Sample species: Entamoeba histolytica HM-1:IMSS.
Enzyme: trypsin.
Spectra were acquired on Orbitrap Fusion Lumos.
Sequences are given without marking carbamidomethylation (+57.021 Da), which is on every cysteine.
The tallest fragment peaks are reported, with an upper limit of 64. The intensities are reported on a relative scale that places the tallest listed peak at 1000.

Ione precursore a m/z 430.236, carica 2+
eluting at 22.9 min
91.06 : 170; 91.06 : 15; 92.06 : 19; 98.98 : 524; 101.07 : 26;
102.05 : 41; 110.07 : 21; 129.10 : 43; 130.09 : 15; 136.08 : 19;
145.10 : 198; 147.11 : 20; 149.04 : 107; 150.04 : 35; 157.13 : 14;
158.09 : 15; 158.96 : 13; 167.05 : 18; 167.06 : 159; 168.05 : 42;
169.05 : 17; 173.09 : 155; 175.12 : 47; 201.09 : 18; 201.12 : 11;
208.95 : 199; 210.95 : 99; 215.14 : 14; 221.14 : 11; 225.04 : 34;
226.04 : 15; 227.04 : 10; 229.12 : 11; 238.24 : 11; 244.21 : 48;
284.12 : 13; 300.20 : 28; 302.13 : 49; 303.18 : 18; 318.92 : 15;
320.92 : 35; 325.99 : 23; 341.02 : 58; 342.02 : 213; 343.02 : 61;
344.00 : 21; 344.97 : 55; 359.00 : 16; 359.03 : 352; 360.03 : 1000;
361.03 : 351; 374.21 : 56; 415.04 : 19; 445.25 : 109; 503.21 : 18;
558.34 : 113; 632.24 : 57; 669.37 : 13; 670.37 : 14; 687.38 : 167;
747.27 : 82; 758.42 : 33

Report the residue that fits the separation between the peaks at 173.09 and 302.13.
The residue mass of glutamate (E) is 129.04, which matches the gap of 129.04.

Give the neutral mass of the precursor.
The expression (m/z − 1.00728) × 2 evaluates to 858.457 Da.

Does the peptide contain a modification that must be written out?
None to report.

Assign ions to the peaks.
a(2) 145.10, y(6) 687.38, b(2) 173.09, y(5) 558.34, y(4) 445.25, y(3) 374.21, b(3) 302.13, y(1) 175.12, E immonium 102.05, y(7) 758.42, Q immonium 101.07, y(2) 303.18, y(1)-17 158.09, b(3)-18 284.12, y(6)-18 669.37

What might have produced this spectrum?
TAELAAQR (99%)

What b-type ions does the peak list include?
b2 and b3.

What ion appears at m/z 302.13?
The m/z 302.13 peak is b(3), meaning the first 3 residues (TAE), charge 1+.